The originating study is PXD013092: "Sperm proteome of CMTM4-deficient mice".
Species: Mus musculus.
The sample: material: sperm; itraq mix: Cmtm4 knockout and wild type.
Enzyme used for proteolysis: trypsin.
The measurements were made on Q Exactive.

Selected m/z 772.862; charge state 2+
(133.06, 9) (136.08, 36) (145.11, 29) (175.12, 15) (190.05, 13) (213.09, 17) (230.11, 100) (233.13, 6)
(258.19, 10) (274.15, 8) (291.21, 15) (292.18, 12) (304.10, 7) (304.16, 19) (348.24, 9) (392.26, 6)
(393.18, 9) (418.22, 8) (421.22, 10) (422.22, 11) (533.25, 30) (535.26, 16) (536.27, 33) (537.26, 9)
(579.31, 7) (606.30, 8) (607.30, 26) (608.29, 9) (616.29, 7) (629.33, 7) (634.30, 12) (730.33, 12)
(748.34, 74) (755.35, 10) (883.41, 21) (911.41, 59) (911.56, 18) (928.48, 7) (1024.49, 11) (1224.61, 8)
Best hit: (itraq4)-IC(cam)DTNYIQYPN 99%
PTMs: an iTRAQ 4-plex tag on the N-terminus and carbamidomethylation on C2
Chemical formula: C65[13C]3H101N16[15N]O22S
Calculated monoisotopic mass: 1543.7099 Da
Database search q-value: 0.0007
From protein: Acrosin-binding protein (Acrbp, Q3V140)
Protein's organism: Mus musculus
Precursor neutral mass: 1543.709 Da
Annotation:
mz,ion
230.11,y2+
748.34,b5+
911.41,b6+
136.08,imm Y
533.25,b3+
145.11,intact tag
883.41,a6+
213.09,y2-NH3+
730.33,b5-H2O+
634.30,b4+
1024.49,b7+
258.19,b1+
133.06,y1+
393.18,y3+
606.30,a4+
418.22,b2+
616.29,b4-H2O+